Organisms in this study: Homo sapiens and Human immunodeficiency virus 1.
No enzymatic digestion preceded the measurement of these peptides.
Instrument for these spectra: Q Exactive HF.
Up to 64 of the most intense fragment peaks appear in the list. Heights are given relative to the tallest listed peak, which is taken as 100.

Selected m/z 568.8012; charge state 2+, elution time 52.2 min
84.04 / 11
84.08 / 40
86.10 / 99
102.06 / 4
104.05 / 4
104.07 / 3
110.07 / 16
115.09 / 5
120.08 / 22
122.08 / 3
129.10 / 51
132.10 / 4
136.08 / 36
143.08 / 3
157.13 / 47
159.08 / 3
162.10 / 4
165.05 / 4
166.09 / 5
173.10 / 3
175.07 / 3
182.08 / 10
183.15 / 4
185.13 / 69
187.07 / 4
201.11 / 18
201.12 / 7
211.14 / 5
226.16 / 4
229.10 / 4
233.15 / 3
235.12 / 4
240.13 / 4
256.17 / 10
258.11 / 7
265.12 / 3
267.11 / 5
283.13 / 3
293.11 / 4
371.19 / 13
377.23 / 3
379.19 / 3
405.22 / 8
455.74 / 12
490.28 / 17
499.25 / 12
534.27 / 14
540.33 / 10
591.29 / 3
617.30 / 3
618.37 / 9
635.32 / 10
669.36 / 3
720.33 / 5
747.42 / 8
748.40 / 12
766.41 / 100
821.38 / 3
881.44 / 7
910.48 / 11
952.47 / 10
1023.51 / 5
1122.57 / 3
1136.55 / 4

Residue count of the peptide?
Its length is 11 residues.

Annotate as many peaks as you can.
766.41 y7, 86.10 imm. L/I, 185.13 b2, 157.13 a2, 110.07 imm. H, 534.27 internal-PGLHE, 371.19 b4, 499.25 y4, 748.40 y7-18, 84.04 imm. E-18, 635.32 internal-PGLHET, 256.17 b3, 952.47 y9, 405.22 internal-PGLH, 258.11 internal-AAD, 881.44 y8, 1023.51 y10, 115.09 internal-AA-28, 267.11 internal-HE, 102.06 imm. E, 187.07 internal-AD, 132.10 y1, 669.36 y6, 233.15 y2, 143.08 internal-AA, 159.08 internal-AD-28

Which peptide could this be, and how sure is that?
LAADPGLHETL - very strong, 99%